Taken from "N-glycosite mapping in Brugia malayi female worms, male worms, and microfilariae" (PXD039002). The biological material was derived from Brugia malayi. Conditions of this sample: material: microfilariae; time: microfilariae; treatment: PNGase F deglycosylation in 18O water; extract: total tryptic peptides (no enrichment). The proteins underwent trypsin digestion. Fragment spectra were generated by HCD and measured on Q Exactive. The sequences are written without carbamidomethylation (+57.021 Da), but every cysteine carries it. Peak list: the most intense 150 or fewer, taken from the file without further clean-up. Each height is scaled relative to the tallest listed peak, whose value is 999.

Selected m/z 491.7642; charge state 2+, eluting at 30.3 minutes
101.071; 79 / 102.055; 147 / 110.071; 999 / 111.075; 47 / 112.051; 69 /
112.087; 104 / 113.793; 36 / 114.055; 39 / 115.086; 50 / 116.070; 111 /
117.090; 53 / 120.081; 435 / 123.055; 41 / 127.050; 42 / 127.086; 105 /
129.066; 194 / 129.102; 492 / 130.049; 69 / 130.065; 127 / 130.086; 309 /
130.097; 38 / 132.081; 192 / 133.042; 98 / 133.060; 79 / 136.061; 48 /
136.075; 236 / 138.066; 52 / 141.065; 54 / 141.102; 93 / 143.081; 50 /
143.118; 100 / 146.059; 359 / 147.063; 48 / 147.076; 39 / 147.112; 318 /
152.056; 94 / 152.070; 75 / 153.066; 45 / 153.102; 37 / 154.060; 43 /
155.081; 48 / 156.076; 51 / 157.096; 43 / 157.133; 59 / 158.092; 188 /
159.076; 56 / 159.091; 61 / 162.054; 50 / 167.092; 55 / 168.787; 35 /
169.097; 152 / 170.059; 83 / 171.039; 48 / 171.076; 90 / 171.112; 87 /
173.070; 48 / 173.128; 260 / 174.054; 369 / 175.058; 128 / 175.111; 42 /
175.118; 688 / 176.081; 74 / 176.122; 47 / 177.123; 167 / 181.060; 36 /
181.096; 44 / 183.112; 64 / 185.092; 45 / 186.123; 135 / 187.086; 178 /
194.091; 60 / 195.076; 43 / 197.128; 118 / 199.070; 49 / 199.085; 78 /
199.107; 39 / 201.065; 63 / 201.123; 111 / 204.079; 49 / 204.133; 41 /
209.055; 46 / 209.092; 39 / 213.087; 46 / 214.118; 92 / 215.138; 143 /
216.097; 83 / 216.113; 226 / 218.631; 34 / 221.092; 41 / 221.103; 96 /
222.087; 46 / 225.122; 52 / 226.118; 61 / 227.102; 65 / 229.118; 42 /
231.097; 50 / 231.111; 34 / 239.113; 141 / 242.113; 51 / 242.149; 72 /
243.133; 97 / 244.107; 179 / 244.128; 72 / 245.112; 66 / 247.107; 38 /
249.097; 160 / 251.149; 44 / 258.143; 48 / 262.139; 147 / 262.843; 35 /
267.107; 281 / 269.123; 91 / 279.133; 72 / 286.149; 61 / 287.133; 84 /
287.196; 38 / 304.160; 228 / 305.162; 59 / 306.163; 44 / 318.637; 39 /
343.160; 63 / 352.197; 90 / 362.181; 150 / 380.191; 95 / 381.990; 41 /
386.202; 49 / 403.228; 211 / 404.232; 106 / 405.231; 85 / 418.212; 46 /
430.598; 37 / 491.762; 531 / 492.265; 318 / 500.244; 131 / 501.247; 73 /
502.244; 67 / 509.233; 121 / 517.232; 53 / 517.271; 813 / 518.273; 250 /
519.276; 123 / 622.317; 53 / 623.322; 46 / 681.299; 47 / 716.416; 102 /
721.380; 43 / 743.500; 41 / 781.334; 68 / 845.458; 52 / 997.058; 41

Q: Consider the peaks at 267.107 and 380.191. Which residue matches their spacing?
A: gap=113.084; residue=leucine or isoleucine (L/I); residue mass=113.084

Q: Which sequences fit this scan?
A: HEIEIVDK - 0.99

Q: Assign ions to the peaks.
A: 102.06: imm(E) | 110.07: imm(H) | 111.08: imm(H) 13C | 129.10: y1-H2O+ | 130.09: y1-NH3+ | 147.11: y1+ | 239.11: a2+ | 244.13: y2-H2O+ | 249.10: b2-H2O+ | 262.14: y2+ | 267.11: b2+ | 352.20: a3+ | 362.18: b3-H2O+ | 380.19: b3+ | 491.76: p++ | 492.27: p++ 13C | 509.23: b4+ | 622.32: b5+ | 716.42: y6+ | 721.38: b6+ | 845.46: y7+

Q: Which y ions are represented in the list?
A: y1, y2, y6 and y7.